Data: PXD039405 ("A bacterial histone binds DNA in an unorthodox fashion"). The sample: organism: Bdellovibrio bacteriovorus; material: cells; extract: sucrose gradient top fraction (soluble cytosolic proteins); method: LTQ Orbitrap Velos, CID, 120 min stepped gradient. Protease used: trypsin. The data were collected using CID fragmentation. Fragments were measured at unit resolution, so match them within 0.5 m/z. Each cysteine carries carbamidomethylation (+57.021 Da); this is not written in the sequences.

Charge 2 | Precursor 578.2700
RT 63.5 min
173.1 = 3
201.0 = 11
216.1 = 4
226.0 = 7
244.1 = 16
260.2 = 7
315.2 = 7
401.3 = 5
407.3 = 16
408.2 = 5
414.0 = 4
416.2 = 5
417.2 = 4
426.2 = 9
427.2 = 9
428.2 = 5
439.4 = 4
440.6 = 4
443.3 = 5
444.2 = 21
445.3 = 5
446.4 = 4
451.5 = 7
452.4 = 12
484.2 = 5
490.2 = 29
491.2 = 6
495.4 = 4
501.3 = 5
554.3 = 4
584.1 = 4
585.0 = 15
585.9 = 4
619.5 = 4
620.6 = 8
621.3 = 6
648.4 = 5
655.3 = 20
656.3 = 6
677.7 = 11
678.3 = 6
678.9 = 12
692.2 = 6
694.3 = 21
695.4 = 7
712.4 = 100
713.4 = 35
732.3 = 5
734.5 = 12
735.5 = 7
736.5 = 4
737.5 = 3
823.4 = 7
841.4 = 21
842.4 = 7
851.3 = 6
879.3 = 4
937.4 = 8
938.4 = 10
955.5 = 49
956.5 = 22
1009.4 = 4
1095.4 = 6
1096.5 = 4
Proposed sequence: AENEGTFM(ox)LK
Assignment confidence: 0.99
Competing matches: none close
Modifications: oxidation on M8
Formula: C49H78N12O18S
Backbone bonds with an ion: 8 of 9
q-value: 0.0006
Precursor neutral mass: 1154.525 Da
Ion assignments: 712.4 y6; 955.5 y8; 713.4 y6 13C; 956.5 y8 13C; 694.3 y6-H2O; 841.4 y7; 444.2 b4; 655.3 y5; 407.3 y3; 201.0 b2; 938.4 y8-NH3; 427.2 b4-NH3; 426.2 b4-H2O; 937.4 y8-H2O; 842.4 y7 13C; 315.2 b3; 260.2 y2; 823.4 y7-H2O; 656.3 y5 13C; 732.3 b7-NH3; 416.2 a4; 408.2 y3 13C; 484.2 b5-NH3; 445.3 b4 13C; 584.1 b6-H2O; 554.3 y4; 1009.4 b9; 879.3 b8-NH3; 173.1 a2